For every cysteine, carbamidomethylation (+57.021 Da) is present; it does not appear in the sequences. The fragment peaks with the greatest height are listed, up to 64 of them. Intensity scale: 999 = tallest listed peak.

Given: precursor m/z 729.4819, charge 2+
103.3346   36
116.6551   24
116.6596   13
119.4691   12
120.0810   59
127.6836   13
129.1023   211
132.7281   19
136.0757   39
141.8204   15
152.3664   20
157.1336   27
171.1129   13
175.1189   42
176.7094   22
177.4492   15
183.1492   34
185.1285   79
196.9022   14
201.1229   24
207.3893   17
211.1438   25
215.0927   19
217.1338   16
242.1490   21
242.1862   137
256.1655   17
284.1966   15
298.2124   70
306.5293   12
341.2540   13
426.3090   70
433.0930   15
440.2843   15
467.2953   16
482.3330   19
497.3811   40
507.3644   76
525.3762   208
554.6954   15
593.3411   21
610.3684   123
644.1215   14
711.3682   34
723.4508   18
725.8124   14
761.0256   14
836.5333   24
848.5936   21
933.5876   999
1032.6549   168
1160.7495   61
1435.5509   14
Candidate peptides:
#1 ALLKVPLIPPGALR [99%]
Molecular formula: C70H124N18O15
Share of listed intensity explained: 74%
Source protein: Uncharacterized protein (AWC38_SpisGene19252, A0A2B4RH34)
Taxon: Stylophora pistillata
Precursor neutral mass: 1456.949 Da
Order not shown by the fragments: A1-L2, P9-L13
Identified fragments:
y9 933.5876
b5 525.3762
y10 1032.6549
internal LK 242.1862
y6 610.3684
b2 185.1285
b5-18 507.3644
b4 426.3090
b3 298.2124
y11 1160.7495
y1 175.1189
a5 497.3811
internal PL-28 183.1492
a2 157.1336
internal PL 211.1438
y8 836.5333
y6-17 593.3411
b8 848.5936
internal GAL 242.1490
y7 723.4508
y9^2 467.2953
internal LKV 341.2540

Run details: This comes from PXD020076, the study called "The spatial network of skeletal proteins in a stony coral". The material is from Stylophora pistillata. The study maps spatial protein–protein interactions among the organic matrix proteins embedded in the skeleton of the stony coral Stylophora pistillata. Cleaned, powdered skeleton was chemically cross-linked with BS3, then decalcified in EDTA, giving EDTA-soluble and EDTA-insoluble protein fractions. Cross-linked peptides were identified by tandem mass spectrometry to build interaction networks. The sample: material: skeleton (cleaned skeletal powder); treatment: BS3 cross-linking; extract: EDTA-soluble skeletal organic matrix. Proteolytic enzyme: trypsin. Acquisition was done on Q Exactive HF.